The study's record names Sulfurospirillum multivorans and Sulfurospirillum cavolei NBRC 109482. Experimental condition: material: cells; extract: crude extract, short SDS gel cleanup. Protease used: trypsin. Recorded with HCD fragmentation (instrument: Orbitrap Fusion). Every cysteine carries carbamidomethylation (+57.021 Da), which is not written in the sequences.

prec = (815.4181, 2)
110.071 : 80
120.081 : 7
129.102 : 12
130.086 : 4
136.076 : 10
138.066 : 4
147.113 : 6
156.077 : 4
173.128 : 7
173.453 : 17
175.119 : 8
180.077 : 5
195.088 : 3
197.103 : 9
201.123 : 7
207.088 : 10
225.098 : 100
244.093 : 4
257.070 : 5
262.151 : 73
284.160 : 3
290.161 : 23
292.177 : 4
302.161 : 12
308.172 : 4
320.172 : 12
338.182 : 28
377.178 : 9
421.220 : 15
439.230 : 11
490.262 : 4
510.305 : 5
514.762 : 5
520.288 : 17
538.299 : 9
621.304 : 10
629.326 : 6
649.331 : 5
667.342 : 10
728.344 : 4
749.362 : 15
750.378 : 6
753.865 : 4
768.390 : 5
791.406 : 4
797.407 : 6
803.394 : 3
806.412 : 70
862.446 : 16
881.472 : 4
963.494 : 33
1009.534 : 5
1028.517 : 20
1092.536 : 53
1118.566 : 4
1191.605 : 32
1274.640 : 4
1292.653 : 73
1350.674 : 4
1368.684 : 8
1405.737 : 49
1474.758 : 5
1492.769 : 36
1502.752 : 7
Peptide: HSITVETLQMIDSR
ID confidence: high
Modified residues: none; Formula: C68H116N20O24S; Matched intensity: 81%; Cleavages seen: 13 of 13; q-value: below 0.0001; Source protein: Single-stranded DNA-binding protein (SMUL_1098, A0AA86ALD3); Position in protein: 95-108
Peaks accounted for: 175.119 -> y1, 262.151 -> y2, 377.178 -> y3, 490.262 -> y4, 621.304 -> y5, 749.362 -> y6, 862.446 -> y7, 963.494 -> y8, 1092.536 -> y9, 1191.605 -> y10, 1292.653 -> y11, 1405.737 -> y12, 1492.769 -> y13, 225.098 -> b2, 338.182 -> b3, 439.230 -> b4, 538.299 -> b5, 667.342 -> b6, 768.390 -> b7, 881.472 -> b8, 1009.534 -> b9, 1368.684 -> b12, 1274.640 -> y11-H2O, 1474.758 -> y13-H2O, 207.088 -> b2-H2O, 320.172 -> b3-H2O, 421.220 -> b4-H2O, 520.288 -> b5-H2O, 649.331 -> b6-H2O, 750.378 -> b7-H2O, 1350.674 -> b12-H2O, 197.103 -> a2, 510.305 -> a5, 806.412 -> precursor-H2O++, 173.128 -> SI-CO internal, 201.123 -> SI internal, 110.071 -> H immonium